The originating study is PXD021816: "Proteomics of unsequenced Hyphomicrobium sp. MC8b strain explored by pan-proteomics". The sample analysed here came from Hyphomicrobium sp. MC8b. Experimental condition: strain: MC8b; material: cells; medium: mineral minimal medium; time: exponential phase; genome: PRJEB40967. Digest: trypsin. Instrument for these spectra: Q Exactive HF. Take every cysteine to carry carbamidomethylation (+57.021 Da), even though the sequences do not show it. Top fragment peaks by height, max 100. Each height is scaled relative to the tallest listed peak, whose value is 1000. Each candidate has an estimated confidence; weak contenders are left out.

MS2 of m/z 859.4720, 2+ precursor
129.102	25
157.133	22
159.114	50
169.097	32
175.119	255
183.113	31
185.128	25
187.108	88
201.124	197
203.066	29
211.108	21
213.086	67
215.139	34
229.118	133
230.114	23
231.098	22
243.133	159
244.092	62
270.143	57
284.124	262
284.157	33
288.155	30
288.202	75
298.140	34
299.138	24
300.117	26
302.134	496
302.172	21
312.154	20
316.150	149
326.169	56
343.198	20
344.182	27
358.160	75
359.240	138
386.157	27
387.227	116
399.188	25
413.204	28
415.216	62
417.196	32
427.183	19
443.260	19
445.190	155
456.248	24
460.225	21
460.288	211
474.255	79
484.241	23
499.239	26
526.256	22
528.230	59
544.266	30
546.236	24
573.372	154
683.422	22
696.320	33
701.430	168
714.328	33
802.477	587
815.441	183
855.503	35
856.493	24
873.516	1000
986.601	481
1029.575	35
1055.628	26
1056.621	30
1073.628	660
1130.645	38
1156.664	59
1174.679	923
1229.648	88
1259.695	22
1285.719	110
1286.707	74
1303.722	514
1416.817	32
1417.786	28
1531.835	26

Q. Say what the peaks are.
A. 175.119 y1 +R | 288.202 y2 +L | 359.240 y3 +A | 460.288 y4 +T | 573.372 y5 +L | 701.430 y6 +Q | 802.477 y7 +T | 873.516 y8 +A | 986.601 y9 +L | 1073.628 y10 +S | 1174.679 y11 +T | 1303.722 y12 +E | 1416.817 y13 +L | 1531.835 y14 +D | 187.108 b2 +VS | 302.134 b3 +D | 415.216 b4 +L | 544.266 b5 +E | 443.260 y4-17 | 683.422 y6-18 | 855.503 y8-18 | 856.493 y8-17 | 1055.628 y10-18 | 1156.664 y11-18 | 1285.719 y12-18 | 1286.707 y12-17 | 169.097 b2-18 | 284.124 b3-18 | 526.256 b5-18 | 714.328 b7-18 | 159.114 a2 | 387.227 a4 | 157.133 internal-LA-28 | 183.113 internal-SL-18 | 185.128 internal-LA | 201.124 internal-SL | 203.066 internal-SD | 213.086 internal-ET-18 | 215.139 internal-LT | 229.118 internal-DL | 230.114 internal-TQ | 231.098 internal-ET | 243.133 internal-LE | 298.140 internal-SDL-18 | 302.172 internal-TSL | 316.150 internal-SDL | 326.169 internal-LET-18 | 343.198 internal-TQL | 344.182 internal-LET | 358.160 internal-DLE | 445.190 internal-SDLE

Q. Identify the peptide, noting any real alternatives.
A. VSDLETSLATQLTALR, secure
Likely co-fragmented peptide: AGDMIAETLPPLEFGR (2+, m/z 858.93): 244.092 b3 | 815.441 y7 | 1029.575 y9 | 1229.648 y11